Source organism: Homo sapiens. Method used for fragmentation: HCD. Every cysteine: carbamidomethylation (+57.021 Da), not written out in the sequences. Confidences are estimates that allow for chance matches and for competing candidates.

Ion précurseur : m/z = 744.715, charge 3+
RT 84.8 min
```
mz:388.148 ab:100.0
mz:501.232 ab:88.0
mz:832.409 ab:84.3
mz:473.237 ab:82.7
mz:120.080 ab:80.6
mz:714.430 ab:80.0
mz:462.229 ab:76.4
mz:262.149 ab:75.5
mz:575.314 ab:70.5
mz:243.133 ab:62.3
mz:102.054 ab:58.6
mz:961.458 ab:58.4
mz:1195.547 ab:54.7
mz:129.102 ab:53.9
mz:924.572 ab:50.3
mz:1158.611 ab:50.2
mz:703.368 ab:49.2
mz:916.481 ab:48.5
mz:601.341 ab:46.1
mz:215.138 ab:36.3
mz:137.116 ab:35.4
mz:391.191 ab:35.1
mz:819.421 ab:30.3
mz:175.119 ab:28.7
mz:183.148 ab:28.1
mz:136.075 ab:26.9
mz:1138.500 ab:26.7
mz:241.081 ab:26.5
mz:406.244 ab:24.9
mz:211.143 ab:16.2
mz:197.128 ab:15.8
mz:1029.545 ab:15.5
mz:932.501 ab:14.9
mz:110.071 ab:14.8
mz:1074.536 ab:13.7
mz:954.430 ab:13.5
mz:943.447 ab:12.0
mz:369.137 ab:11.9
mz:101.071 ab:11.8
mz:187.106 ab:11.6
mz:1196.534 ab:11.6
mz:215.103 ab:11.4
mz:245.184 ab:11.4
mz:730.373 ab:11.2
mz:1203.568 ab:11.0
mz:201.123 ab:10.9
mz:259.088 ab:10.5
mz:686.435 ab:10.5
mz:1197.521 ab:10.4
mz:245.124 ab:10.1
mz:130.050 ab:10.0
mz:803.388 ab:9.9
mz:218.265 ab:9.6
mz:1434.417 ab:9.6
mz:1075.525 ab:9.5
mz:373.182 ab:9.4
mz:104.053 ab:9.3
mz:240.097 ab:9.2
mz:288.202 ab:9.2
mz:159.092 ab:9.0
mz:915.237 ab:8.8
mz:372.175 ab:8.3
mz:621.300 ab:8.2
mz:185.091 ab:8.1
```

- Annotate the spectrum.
  175.119: y1+ +R | 262.149: y2+ +S | 391.191: y3+ +E | 462.229: y4+ +A | 575.314: y5+ +L | 703.368: y6+ +Q | 832.409: y7+ +E | 961.458: y8+ +E | 1074.536: y9+ +L | 1203.568: y10+ +E | 215.103: b2+ +VD | 803.388: b7+ | 916.481: b8+ +L | 1029.545: b9+ +L | 1158.611: b10+ +E | 245.124: y2-NH3+ | 373.182: y3-H2O+ | 943.447: y8-H2O+ | 187.106: a2+ | 372.175: internal ELE | 473.237: internal DMLL | 101.071: imm(Q) | 102.054: imm(E) | 104.053: imm(M)

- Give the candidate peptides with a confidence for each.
  VDTLKDMLLELEEQLAESR [99%]

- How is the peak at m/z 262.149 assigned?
  That's y2+ at m/z 262.149, in other words the last 2 residues (SR), charge 1+.

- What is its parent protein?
  Leucine-rich repeat flightless-interacting protein 1 (LRRFIP1, Q32MZ4), residues 192 to 210.

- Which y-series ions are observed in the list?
  y1, y2, y3, y4, y5, y6, y7, y8, y9 and y10.

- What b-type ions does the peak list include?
  b2, b7, b8, b9 and b10.